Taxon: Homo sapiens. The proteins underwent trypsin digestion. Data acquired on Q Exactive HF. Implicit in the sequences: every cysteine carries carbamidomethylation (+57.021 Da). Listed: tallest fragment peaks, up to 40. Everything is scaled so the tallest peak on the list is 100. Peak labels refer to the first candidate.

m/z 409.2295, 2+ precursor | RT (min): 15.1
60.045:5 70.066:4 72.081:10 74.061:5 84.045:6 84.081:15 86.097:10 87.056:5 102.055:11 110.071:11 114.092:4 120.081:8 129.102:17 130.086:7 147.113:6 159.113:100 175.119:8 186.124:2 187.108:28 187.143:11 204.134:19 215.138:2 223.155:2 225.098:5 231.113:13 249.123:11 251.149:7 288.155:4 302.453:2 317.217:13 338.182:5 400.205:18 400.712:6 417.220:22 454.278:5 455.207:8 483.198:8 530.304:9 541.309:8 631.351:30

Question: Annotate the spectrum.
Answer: y1 +R 175.119; y3 +NQ 417.220; y4 +L 530.304; y5 +T 631.351; b2 +SV 187.108; b3 +T 288.155; a1 60.045; a2 159.113; parent-NH3^2+ 400.712; int(TL-CO) 187.143; int(TL) 215.138; imm. V 72.081; imm. T 74.061; imm. Q-NH3 84.045; imm. L/I 86.097; imm. N 87.056

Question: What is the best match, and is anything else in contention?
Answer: SVTLNQR
Match confidence: 0.95

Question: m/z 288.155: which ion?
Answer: You are looking at b3 at m/z 288.155, which corresponds to the first 3 residues (SVT), charge 1+.

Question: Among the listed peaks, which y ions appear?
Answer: y1, y3, y4 and y5.

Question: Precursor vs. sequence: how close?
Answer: theoretical_mz=409.2300; error=-1.1 ppm.